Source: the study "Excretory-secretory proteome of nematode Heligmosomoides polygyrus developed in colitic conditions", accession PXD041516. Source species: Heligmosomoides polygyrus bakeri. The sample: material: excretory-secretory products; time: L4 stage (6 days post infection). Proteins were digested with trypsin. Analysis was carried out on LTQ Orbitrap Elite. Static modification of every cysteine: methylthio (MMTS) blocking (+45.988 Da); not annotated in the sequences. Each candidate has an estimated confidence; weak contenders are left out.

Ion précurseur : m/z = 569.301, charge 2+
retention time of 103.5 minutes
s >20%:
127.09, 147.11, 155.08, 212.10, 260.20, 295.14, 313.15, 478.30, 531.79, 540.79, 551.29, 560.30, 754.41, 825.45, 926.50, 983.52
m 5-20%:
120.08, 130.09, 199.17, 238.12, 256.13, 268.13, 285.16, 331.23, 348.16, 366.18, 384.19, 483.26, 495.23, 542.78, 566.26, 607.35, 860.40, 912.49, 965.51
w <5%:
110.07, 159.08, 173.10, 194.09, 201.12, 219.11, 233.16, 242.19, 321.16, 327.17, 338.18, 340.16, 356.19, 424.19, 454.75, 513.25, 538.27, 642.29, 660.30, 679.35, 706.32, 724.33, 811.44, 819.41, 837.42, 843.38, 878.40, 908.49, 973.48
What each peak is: y1 +K at 147.11; y2 +L at 260.20; y3 +A at 331.23; y4 +F at 478.30; y5 +E at 607.35; y6 +F at 754.41; y7 +A at 825.45; y8 +T at 926.50; y9 +G at 983.52; y10^2 +P at 540.79; b2 +GP at 155.08; b3 +G at 212.10; b4 +T at 313.15; b5 +A at 384.19; b7 +FE at 660.30; b9 +FA at 878.40; y1-NH3 at 130.09; y2-H2O at 242.19; y8-H2O at 908.49; y8-H2O^2 at 454.75; y9-H2O at 965.51; y9-H2O^2 at 483.26; y10-H2O^2 at 531.79; b3-H2O at 194.09; b4-H2O at 295.14; b5-H2O at 366.18; b6-H2O at 513.25; b7-H2O at 642.29; b9-H2O at 860.40; b10-H2O at 973.48; a2 at 127.09; a4 at 285.16; a5 at 356.19; precursor-H2O^2 at 560.30; int. GT at 159.08; int. AF at 219.11; int. PGT-H2O at 238.12; int. PGT at 256.13; int. PGTA at 327.17; int. AFE at 348.16; int. FEF at 424.19; int. AFEF at 495.23; F immonium at 120.08
Matches:
- GPGTAFEFALK [99%]
Modified residues: none; Elemental formula: C54H80N12O15; Monoisotopic mass: 1136.5866 Da; Backbone bonds with an ion: 10 of 10; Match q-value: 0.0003; Protein match: D-lactate dehydratase (HPBE_LOCUS6647, A0A183FID5); Protein positions: 153-163; Protein's organism: Heligmosomoides polygyrus; Observed mass: 1136.587 Da; Residues the ladder does not order: none